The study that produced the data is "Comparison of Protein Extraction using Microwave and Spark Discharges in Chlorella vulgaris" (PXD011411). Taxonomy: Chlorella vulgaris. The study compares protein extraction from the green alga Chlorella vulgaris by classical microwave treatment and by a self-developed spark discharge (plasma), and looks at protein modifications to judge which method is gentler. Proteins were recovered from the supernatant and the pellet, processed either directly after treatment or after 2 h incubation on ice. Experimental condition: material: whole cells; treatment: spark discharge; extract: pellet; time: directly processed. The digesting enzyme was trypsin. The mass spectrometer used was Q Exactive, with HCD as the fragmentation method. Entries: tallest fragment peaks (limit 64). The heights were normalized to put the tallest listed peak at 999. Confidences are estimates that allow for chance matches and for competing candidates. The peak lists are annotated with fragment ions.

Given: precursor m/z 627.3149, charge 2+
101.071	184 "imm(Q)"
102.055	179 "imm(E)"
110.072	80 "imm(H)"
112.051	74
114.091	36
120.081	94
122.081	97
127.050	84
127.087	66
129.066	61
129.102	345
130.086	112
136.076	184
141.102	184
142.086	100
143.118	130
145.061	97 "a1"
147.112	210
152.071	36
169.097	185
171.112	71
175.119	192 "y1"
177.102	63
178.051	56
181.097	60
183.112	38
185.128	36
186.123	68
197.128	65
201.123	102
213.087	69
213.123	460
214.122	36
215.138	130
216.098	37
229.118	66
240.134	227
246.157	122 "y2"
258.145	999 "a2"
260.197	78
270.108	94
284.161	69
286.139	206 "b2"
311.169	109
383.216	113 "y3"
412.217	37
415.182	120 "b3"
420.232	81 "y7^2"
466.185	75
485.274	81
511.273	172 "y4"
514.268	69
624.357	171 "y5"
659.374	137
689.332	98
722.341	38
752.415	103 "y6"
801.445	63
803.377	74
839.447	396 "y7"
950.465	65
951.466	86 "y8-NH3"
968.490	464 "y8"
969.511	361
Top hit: [+57.0215]-DLESQLQHAR
Match probability: 35%
Other contenders: D[+57.0215]LESQLQHAR, 25%; other, 40%
Too few site-determining ions to place the modification firmly.
Precursor neutral mass: 1252.615 Da